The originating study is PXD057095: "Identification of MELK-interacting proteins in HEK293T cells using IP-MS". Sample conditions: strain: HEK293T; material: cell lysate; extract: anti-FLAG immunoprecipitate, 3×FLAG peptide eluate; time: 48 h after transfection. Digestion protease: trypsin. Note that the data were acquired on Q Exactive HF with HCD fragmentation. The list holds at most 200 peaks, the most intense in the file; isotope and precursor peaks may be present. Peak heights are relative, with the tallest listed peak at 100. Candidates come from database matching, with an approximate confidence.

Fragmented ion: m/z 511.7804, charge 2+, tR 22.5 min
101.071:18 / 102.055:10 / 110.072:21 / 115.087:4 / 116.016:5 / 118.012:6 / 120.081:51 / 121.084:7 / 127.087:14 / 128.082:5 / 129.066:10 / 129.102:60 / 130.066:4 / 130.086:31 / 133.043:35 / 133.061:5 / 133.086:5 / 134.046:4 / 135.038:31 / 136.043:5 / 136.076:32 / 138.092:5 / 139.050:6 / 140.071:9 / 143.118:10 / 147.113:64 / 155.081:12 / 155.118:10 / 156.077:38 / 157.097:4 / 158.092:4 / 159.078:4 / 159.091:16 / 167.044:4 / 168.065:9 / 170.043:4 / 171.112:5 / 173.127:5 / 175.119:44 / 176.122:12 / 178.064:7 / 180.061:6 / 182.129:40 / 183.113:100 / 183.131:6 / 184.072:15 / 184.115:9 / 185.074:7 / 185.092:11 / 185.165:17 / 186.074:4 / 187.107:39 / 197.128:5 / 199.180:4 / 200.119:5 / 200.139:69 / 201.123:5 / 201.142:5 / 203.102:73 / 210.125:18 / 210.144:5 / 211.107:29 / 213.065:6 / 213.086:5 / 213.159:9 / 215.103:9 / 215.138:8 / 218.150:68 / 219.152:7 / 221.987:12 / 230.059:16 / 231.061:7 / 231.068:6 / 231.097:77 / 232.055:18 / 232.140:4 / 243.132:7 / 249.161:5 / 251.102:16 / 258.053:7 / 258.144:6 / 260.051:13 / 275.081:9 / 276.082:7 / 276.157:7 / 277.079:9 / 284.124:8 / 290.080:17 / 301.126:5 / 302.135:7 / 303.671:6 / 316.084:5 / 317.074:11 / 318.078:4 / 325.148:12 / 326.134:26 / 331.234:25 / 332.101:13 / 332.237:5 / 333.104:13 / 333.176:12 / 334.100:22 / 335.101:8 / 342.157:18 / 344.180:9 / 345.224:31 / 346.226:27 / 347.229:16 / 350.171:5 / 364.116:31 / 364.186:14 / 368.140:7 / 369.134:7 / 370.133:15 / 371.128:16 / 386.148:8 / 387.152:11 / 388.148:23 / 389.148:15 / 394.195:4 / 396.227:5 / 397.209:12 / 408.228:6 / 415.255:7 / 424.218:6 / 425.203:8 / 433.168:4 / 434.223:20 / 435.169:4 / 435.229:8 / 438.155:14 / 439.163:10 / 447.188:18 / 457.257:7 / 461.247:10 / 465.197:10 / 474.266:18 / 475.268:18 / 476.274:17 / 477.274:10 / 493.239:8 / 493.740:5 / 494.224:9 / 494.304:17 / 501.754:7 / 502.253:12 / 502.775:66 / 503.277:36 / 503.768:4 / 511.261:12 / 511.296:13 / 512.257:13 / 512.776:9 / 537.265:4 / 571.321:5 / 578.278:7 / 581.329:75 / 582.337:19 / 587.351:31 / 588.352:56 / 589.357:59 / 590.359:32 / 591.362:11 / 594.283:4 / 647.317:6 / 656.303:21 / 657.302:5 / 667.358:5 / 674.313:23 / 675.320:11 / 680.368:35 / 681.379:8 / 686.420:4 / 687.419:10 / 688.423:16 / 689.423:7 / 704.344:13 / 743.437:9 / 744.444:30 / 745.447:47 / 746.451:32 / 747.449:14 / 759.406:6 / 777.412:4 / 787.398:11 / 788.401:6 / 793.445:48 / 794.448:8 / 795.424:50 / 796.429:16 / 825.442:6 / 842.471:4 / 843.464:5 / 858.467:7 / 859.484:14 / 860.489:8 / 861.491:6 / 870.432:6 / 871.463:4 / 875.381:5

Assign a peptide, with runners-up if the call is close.
QVDVSYIAK
Reliability: 99%

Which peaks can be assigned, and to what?
  101.071 a1
  129.102 y1-H2O
  130.086 y1-NH3
  136.076 immonium Y
  147.113 y1
  200.139 a2
  201.142 a2 M+1
  210.125 b2-H2O
  211.107 b2-NH3
  218.150 y2
  219.152 y2 M+1
  284.124 internal DVS-H2O
  302.135 internal DVS
  325.148 b3-H2O
  326.134 b3-NH3
  331.234 y3
  332.237 y3 M+1
  350.171 internal VSY
  364.186 internal SYI
  424.218 b4-H2O
  425.203 b4-NH3
  465.197 internal DVSY
  502.775 prec-H2O^2
  503.277 prec-H2O^2 M+1
  581.329 y5
  582.337 y5 M+1
  674.313 b6-H2O
  675.320 b6-H2O M+1
  777.412 y7-H2O
  787.398 b7-H2O
  788.401 b7-H2O M+1
  795.424 y7
  796.429 y7 M+1